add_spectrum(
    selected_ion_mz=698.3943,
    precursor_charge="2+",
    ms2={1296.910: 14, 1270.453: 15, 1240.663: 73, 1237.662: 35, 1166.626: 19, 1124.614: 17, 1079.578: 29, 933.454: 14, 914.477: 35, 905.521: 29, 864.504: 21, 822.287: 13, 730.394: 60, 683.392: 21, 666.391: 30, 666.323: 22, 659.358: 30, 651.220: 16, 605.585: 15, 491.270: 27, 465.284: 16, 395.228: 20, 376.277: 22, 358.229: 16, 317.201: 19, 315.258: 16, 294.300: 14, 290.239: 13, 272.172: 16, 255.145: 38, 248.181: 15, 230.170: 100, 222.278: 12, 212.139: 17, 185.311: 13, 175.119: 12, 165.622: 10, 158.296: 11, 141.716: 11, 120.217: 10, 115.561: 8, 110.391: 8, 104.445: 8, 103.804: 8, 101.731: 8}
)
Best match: [TMT6plex]-SSSPAAPSPLPR
Match confidence: 99%
Alternatives: none in contention
Formula: C58[13C]4H103N16[15N]O19
Monoisotopic mass: 1394.7721 Da
Mass error: +1.4 ppm
Bonds covered: 7 of 11
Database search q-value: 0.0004
Protein match: B cell linker (BLNK, A0A8C0TR64)
Protein positions: 288-299
Organism: Canis lupus
Order not fixed by the main ion series: P4-A5, P7-S8, P9-L10
What each peak is: 175.119 -> y1+; 272.172 -> y2+; 666.391 -> y6+; 905.521 -> y9+; 1079.578 -> y11+; 317.201 -> b1+; 491.270 -> b3+; 659.358 -> b5+; 730.394 -> b6+; 914.477 -> b8+; 1124.614 -> b10+; 255.145 -> y2-NH3+; 465.284 -> y4-NH3+; 395.228 -> int(PSPL); 230.170 -> cleaved tag

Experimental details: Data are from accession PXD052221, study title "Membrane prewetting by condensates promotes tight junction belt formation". Species sampled: Canis lupus familiaris. The sample: strain: MDCK-II. The digestion used trypsin. The measurements were made on Orbitrap Fusion Lumos.